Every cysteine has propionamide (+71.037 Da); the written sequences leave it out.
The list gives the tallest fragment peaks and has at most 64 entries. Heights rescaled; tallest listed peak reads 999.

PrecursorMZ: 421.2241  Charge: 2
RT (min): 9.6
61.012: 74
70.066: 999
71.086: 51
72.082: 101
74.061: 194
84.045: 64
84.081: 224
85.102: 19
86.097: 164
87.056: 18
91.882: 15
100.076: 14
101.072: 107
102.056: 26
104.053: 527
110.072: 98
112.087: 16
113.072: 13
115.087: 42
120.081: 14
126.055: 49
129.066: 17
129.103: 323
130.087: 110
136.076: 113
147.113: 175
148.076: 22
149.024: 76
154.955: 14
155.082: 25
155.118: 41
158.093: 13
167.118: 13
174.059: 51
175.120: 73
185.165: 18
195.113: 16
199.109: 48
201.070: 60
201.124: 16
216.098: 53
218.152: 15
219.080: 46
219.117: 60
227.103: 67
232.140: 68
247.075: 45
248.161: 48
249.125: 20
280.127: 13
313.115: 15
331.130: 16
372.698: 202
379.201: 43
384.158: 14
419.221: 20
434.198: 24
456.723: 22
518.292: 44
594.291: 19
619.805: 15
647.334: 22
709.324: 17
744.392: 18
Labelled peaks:
m/z 147.113: y1
m/z 218.152: y2
m/z 419.221: y4
m/z 518.292: y5
m/z 647.334: y6
m/z 744.392: y7
m/z 372.698: y7 2+
m/z 195.113: b2
m/z 129.103: y1-H2O
m/z 130.087: y1-NH3
m/z 201.124: y2-NH3
m/z 167.118: a2
m/z 70.066: P immonium
m/z 72.082: V immonium
m/z 84.045: E-H2O immonium
m/z 84.081: K-NH3 immonium
m/z 87.056: N immonium
m/z 102.056: E immonium
Suggested sequence: PPEVSNAK (0.98)
Intensity explained: 48% | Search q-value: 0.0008 | Source protein: A-type potassium channel modulatory protein DPP6 (DPP6, P42658) | Location: 234-241 | Organism: Homo sapiens | Measured neutral mass: 840.434 Da | Termini: one end was not made by the enzyme

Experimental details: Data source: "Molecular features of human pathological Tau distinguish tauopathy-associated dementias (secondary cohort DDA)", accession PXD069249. The material is from Homo sapiens. Experimental condition: material: brain tissue, Brodmann area 39; extract: sarkosyl-insoluble fraction; clinical group: progressive supranuclear palsy. Digestion was done with trypsin. Acquisition: HCD on Q Exactive HF.